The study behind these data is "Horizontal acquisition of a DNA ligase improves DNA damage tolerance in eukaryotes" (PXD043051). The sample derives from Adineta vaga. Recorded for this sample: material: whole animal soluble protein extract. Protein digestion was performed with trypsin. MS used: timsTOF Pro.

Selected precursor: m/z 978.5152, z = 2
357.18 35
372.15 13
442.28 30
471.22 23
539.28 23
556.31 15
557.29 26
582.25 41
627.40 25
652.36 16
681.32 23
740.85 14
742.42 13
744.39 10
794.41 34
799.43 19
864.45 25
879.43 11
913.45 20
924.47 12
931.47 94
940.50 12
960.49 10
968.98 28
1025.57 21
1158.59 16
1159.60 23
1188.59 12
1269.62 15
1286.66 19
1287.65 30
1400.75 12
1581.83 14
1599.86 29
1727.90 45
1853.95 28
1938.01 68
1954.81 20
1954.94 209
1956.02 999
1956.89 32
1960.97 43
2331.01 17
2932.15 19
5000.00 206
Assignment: NLELSIQNIHIVYEDR
ID confidence: 99%
Elemental formula: C86H138N24O28 | Monoisotopic mass: 1955.0112 Da | Mass error: +2.4 ppm | Bond coverage: 8 of 15 | Precursor neutral mass: 1955.016 Da | Stretches of unproven order: N1-E3, L4-S5, N8-I9, Y13-R16
Annotation:
357.18 35 b3
372.15 13 ?
442.28 30 ?
471.22 23 ?
539.28 23 b5-H2O
556.31 15 ?
557.29 26 b5
582.25 41 y4
627.40 25 ?
652.36 16 b6-H2O
681.32 23 y5
740.85 14 ?
742.42 13 ?
744.39 10 ?
794.41 34 y6
799.43 19 ?
864.45 25 ?
879.43 11 ?
913.45 20 y7-H2O
924.47 12 ?
931.47 94 y7
940.50 12 ?
960.49 10 ?
968.98 28 ?
1025.57 21 b9
1158.59 16 y9
1159.60 23 y9+i
1188.59 12 ?
1269.62 15 y10-NH3
1286.66 19 y10
1287.65 30 y10+i
1400.75 12 ?
1581.83 14 y13-H2O
1599.86 29 y13
1727.90 45 ?
1853.95 28 ?
1938.01 68 ?
1954.81 20 ?
1954.94 209 ?
1956.02 999 parent
1956.89 32 ?
1960.97 43 ?
2331.01 17 ?
2932.15 19 ?
5000.00 206 ?